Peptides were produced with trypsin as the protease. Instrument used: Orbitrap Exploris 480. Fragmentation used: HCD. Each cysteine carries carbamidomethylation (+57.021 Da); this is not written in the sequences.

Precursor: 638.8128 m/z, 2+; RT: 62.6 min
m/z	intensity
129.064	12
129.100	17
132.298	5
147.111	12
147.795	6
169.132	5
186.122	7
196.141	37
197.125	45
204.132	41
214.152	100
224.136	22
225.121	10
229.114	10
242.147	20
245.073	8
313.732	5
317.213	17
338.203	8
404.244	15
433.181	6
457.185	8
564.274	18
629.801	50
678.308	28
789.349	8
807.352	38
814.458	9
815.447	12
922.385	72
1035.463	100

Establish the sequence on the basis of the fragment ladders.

The neutral mass of the precursor (m/z 638.8128, 2+) is 1275.611 Da.

Reading from the C-terminal end, the y series starts at water plus a proton (19.018):
y1 147.111: +128.093 = K
y2 204.132: +57.021 = G
y3 317.213: +113.081 = L/I
y4 404.244: +87.031 = S
y5 564.274: +160.030 = C(+57.02)
y6 678.308: +114.034 = N
y7 807.352: +129.044 = E
y8 922.385: +115.033 = D
y9 1035.463: +113.078 = L/I
From the final y ion to the full peptide (MH+): 241.16 = a gap that fits L/I + Q (order open)

Together the steps give {241.16}LDENCSLGK, with each open stretch written as its mass. Each L may be isoleucine.

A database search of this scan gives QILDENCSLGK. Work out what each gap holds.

The gap of 241.16 is QI, calculated 241.143.
The whole peptide comes to 1275.613 Da, against 1275.611 measured.

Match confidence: 0.99
Peak assignments:
147.111,y1
204.132,y2
317.213,y3
404.244,y4
564.274,y5
678.308,y6
807.352,y7
922.385,y8
1035.463,y9
242.147,b2
129.100,y1-H2O
186.122,y2-H2O
789.349,y7-H2O
224.136,b2-H2O
225.121,b2-NH3
338.203,b3-NH3
214.152,a2
629.801,precursor-H2O 2+
229.114,internal-LD
245.073,internal-DE